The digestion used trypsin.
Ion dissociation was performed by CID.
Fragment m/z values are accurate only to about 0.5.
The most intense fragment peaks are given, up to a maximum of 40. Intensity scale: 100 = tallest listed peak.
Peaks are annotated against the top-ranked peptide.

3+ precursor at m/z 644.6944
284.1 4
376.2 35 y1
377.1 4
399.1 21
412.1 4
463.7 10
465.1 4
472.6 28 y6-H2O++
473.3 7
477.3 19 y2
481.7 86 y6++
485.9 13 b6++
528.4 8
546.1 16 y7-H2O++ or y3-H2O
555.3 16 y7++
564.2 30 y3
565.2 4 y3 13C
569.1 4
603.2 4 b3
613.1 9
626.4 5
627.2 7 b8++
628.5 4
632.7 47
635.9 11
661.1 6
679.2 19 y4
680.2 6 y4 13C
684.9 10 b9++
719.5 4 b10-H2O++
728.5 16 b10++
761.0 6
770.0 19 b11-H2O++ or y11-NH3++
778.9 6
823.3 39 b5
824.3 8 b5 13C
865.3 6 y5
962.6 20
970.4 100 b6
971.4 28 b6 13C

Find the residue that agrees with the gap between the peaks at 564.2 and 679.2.
Gap of 115.0 observed, consistent with residue mass 115.0 for aspartate (D).

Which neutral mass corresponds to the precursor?
Neutral mass = 3 × (m/z − 1.00728) = 1931.061 Da.

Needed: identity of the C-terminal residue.
Lysine [K].

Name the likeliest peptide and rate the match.
(+229.16)-FLLGYFPWDSTK(+229.16) (prob. 0.99)